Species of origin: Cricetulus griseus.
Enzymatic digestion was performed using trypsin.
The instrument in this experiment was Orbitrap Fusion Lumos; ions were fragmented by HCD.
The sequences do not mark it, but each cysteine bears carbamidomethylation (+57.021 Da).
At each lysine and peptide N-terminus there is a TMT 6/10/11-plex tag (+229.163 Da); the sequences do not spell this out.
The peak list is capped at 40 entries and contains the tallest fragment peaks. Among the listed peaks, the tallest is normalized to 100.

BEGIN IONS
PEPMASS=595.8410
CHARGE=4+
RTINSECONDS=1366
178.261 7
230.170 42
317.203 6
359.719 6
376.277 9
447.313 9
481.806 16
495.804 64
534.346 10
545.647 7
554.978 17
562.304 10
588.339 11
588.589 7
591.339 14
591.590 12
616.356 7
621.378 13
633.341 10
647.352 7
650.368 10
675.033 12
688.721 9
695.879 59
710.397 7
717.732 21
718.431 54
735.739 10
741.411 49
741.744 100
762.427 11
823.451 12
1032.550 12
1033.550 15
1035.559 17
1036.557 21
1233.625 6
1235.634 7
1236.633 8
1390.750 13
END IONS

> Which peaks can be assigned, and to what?
230.170 is tag ion, 317.203 is b1, 359.719 is y5++, 376.277 is y1, 447.313 is y2, 495.804 is b6++, 534.346 is y3, 554.978 is b13+++, 562.304 is b4, 591.339 is parent-H2O++++, 591.590 is parent-NH3++++, 616.356 is b9++, 621.378 is y4, 633.341 is b5, 647.352 is y11++, 688.721 is y17+++, 695.879 is y12++, 710.397 is b11++, 718.431 is y5, 823.451 is b13-NH3++, 1390.750 is y12

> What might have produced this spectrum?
{"SSSAAKPGSTSSRPSSAK": "high, 99%"}

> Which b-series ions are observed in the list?
b1, b4, b5, b6, b9, b11 and b13.